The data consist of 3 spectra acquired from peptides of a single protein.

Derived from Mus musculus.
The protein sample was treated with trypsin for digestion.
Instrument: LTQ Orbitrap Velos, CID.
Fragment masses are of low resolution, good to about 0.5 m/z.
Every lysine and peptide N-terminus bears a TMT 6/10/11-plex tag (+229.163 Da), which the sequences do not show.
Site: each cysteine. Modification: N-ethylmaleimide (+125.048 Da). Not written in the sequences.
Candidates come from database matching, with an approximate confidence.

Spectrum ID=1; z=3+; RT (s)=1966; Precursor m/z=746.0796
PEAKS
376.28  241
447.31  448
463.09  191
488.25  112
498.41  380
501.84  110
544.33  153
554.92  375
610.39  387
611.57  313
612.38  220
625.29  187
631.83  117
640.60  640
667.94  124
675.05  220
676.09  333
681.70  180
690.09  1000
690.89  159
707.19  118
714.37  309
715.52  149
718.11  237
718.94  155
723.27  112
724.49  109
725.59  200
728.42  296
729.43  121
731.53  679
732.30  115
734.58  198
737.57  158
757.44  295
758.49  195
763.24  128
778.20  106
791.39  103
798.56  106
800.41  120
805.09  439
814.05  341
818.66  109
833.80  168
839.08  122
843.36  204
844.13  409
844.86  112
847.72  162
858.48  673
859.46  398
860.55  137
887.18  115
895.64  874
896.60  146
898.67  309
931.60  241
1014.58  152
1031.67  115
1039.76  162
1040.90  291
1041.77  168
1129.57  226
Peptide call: AQTAHEGALNGVTFYAK, 0.99
Fragment annotation: 376.28 is y1 | 447.31 is y2 | 610.39 is y3 | 757.44 is y4 | 858.48 is y5 | 1014.58 is y7 | 818.66 is y13^2 | 498.41 is b8^2 | 554.92 is b9^2 | 640.60 is b11^2 | 690.09 is b12^2 | 814.05 is b14^2 | 895.64 is b15^2 | 731.53 is b13-18^2 | 805.09 is b14-18^2 | 859.46 is y5+i

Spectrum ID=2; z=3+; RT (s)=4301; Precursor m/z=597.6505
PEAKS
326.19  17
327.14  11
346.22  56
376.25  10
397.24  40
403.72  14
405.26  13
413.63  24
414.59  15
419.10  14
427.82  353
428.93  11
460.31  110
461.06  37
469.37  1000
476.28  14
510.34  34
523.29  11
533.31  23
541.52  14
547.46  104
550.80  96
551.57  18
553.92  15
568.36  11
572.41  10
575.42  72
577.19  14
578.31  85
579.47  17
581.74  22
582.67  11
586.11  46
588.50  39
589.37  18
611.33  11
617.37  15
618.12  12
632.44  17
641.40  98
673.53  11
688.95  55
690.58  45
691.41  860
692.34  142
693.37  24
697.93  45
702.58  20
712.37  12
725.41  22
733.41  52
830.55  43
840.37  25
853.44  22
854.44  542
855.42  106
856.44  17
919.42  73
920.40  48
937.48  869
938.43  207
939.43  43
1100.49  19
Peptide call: FSNLYPDNTLAGHI, 0.99
Fragment annotation: 397.24 is y4 | 510.34 is y5 | 725.41 is y7 | 840.37 is y8 | 937.48 is y9 | 469.37 is y9^2 | 550.80 is y10^2 | 578.31 is b3 | 691.41 is b4 | 854.44 is b5 | 427.82 is b5^2 | 641.40 is b9^2 | 697.93 is b10^2 | 733.41 is b11^2 | 830.55 is b13^2 | 919.42 is y9-18 | 460.31 is y9-18^2 | 581.74 is b8-18^2 | 688.95 is b10-18^2 | 579.47 is b3+i | 692.34 is b4+i | 855.42 is b5+i | 920.40 is y9-18+i | 938.43 is y9+i

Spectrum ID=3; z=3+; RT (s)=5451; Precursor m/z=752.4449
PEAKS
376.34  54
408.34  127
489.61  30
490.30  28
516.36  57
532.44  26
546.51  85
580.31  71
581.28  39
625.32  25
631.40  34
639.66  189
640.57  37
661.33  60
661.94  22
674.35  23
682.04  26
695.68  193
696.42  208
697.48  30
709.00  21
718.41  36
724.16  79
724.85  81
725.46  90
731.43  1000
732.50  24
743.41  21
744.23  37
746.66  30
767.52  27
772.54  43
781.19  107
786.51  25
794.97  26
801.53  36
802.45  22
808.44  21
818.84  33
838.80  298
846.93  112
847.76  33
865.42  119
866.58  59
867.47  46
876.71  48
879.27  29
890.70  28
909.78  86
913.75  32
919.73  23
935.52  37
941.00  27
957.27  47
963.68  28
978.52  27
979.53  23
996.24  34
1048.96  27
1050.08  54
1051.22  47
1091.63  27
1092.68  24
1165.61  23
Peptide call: IKDYLWLGLDGM[Oxidation]K, 0.99
Fragment annotation: 376.34 is y1 | 580.31 is y3 | 808.44 is y5 | 865.42 is y6 | 408.34 is b3^2 | 1091.63 is b5 | 546.51 is b5^2 | 696.42 is b7^2 | 724.85 is b8^2 | 781.19 is b9^2 | 838.80 is b10^2 | 639.66 is y9^2 or b6^2 | 866.58 is y6+i | 1092.68 is b5+i

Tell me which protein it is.
Lanosterol synthase (Lss, Q8BLN5).

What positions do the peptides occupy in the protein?
AQTAHEGALNGVTFYAK (71-87), IKDYLWLGLDGMK (366-378), FSNLYPDNTLAGHI (720-733).

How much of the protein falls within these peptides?
6% (44 of 733 residues).